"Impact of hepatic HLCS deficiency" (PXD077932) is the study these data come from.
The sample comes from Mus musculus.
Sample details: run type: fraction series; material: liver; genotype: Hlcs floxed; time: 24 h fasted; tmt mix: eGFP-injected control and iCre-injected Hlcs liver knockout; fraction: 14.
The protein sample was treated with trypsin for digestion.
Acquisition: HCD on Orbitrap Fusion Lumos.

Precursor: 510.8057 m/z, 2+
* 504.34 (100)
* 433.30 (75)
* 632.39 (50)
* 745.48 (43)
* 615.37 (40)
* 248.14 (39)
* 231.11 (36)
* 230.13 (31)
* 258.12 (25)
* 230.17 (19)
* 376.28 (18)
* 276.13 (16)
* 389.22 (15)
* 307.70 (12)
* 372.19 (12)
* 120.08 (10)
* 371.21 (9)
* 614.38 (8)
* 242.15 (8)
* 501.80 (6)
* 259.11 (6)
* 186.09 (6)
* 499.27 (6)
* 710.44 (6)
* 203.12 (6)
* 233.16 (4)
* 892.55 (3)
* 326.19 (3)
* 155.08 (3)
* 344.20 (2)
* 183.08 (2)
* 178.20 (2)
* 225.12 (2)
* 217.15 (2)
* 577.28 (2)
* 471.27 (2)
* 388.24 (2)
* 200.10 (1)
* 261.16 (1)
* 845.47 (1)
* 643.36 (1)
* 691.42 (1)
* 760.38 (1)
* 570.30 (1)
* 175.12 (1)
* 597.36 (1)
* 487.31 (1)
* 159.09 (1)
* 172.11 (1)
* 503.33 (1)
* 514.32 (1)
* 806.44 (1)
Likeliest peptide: QFLQAGK[+229.1629] - 99%
Precursor error: +0.2 ppm
Explained intensity: 80%
Backbone bonds with an ion: 6 of 6
Protein: Biliverdin reductase A (Blvra, Q9CY64)
Position in protein: 85-91
Order not shown by the fragments: none
Assigned peaks:
- 120.08: immonium F
- 172.11: int QA-CO
- 200.10: int QA
- 230.17: intact tag
- 233.16: int FL-CO
- 242.15: int LQ
- 248.14: a2
- 258.12: b2-H2O
- 259.11: b2-NH3
- 261.16: int FL
- 276.13: b2
- 371.21: b3-H2O
- 372.19: b3-NH3
- 376.28: y1
- 389.22: b3
- 433.30: y2
- 487.31: y3-NH3
- 499.27: b4-H2O
- 501.80: precursor-H2O(2+)
- 504.34: y3
- 570.30: b5-H2O
- 614.38: y4-H2O
- 615.37: y4-NH3
- 632.39: y4
- 745.48: y5
- 892.55: y6